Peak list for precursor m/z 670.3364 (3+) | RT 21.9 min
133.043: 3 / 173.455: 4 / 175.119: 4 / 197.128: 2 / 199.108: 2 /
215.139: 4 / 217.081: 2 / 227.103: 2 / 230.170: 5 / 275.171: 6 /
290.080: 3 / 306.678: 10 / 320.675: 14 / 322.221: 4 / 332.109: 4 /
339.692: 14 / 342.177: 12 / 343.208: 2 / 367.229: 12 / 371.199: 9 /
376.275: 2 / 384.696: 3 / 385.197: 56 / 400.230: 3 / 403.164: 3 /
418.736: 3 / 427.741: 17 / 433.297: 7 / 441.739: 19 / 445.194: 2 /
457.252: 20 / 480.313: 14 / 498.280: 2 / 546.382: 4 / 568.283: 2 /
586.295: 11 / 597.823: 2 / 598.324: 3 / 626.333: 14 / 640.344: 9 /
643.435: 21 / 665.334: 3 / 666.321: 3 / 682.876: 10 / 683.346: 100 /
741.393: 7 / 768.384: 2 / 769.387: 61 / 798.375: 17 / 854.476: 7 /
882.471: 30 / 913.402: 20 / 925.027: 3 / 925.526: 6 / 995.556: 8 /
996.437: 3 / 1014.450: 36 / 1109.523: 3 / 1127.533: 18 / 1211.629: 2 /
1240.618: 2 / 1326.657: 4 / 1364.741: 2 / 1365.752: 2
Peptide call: (+229.16)-HLC(+57.02)EILTDDPEGGPAR
How sure: 99%
Elemental formula: C82[13C]4H138N23[15N]O29S
Monoisotopic mass: 2007.9887 Da
Precursor mass error: -0.7 ppm
Intensity explained: 78%
Bond coverage: 14 of 15
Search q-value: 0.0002
Protein's organism: Homo sapiens
Assigned peaks: Imm-C(cam) 133.043, y1 175.119, internal LT-H2O 197.128, internal PE-CO 199.108, internal LT 215.139, internal TD 217.081, internal PE 227.103, tag ion 230.170, internal C(+57.02)E 290.080, b3(2+) 320.675, internal TDD 332.109, y7(2+) 342.177, y3 343.208, b1 367.229, b4(2+) 385.197, y4 400.230, internal LC(+57.02)E 403.164, b5(2+) 441.739, internal LTDD 445.194, y5 457.252, b2 480.313, b6(2+) 498.280, y6-H2O 568.283, y6 586.295, b3 640.344, y7-H2O 665.334, y7-NH3 666.321, y7 683.346, a4 741.393, b4 769.387, y8 798.375, a5 854.476, b5 882.471, y9 913.402, b6 995.556, y10-H2O 996.437, y10 1014.450, y11-H2O 1109.523, y11 1127.533, b8 1211.629, y12 1240.618, b9 1326.657

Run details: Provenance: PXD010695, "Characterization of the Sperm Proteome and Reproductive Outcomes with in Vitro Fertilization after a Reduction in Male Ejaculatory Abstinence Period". The sample is from Homo sapiens. The sample: material: sperm from semen; clinical group: normal. For digestion, trypsin was used. The peptide ions were fragmented by HCD; the mass spectrometer was Orbitrap Fusion.